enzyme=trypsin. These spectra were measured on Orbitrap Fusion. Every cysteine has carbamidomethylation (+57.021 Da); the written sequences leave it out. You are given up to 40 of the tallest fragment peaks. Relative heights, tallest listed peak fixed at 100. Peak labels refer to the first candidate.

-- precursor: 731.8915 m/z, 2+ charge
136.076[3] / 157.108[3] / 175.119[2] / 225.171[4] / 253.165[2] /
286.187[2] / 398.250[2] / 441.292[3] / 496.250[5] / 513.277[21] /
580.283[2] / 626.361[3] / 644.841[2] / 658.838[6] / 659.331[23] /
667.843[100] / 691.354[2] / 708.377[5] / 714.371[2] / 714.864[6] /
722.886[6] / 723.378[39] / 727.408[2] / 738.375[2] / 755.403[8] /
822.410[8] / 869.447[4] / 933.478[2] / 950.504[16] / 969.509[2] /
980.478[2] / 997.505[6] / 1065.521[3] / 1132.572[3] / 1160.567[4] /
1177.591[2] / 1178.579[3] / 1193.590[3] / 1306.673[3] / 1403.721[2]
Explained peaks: y5 at 708.377, y7 at 950.504, y8 at 1065.521, y9 at 1193.590, y10 at 1306.673, b3 at 398.250, b4 at 513.277, b5 at 626.361, b6 at 755.403, b7 at 869.447, b8 at 997.505, b9 at 1160.567, b10^2 at 658.838, y2-NH3 at 286.187, y5-NH3 at 691.354, y7-NH3 at 933.478, y10-H2O^2 at 644.841, b2-NH3 at 253.165, b4-NH3 at 496.250, b6-NH3 at 738.375, b8-NH3 at 980.478, a6 at 727.408, a8 at 969.509, a9 at 1132.572, prec-H2O^2 at 722.886, prec-NH3^2 at 723.378, imm Y at 136.076
Peptide candidates:
  RLQDLENQYRK (confidence 0.99)
PTMs: none; Theoretical neutral mass: 1461.7688 Da; Intensity explained: 50%; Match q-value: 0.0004; Protein match: Kinesin-like protein KIF1C (KIF1C, O43896); Location: 646-656; Stretches of unproven order: none